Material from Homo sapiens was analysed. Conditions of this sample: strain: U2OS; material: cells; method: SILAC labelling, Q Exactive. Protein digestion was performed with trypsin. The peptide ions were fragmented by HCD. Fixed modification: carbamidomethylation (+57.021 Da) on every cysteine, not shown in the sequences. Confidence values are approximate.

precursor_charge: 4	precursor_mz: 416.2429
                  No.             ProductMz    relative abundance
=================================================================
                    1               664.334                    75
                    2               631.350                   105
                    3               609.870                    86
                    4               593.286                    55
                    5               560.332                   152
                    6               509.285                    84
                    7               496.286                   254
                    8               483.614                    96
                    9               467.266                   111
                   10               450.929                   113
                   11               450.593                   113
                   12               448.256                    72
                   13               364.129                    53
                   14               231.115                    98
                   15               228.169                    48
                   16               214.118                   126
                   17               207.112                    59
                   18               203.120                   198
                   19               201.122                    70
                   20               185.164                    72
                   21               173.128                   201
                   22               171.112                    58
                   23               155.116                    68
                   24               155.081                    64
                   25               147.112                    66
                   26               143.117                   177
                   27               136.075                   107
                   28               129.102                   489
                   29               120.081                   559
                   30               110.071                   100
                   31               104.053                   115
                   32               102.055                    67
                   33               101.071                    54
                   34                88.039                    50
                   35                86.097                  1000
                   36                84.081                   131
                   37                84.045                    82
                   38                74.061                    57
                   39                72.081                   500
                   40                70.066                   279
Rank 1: (carb)-GLVMVKPGSIKPHQK
Estimated probability: 99%
Error: -1.3 ppm
Matched intensity: 73%
Cleavages seen: 7 of 14
Protein match: Elongation factor Tu, mitochondrial (TUFM, P49411)
Protein positions: 340-354
Measured neutral mass: 1660.942 Da
Order not shown by the fragments: G1-L2, P7-K11, P12-Q14
Matched peaks: {"imm(P)": 70.066, "imm(V)": 72.081, "y(1)²⁺": 74.061, "imm(Q-NH3)": 84.045, "imm(K-NH3)": 84.081, "imm(L/I)": 86.097, "imm(Q)": 101.071, "imm(M)": 104.053, "imm(H)": 110.071, "y(1)-H2O": 129.102, "y(1)": 147.112, "PG internal": 155.081, "SI-CO internal": 173.128, "SI internal": 201.122, "VM-CO internal": 203.120, "b(2)": 214.118, "VK internal": 228.169, "VM internal": 231.115, "y(12)³⁺": 450.593, "y(12)³⁺ 13C": 450.929, "y(13)³⁺": 483.614, "y(9)²⁺": 496.286, "y(4)": 509.285, "y(10)²⁺": 560.332, "y(11)²⁺": 609.870}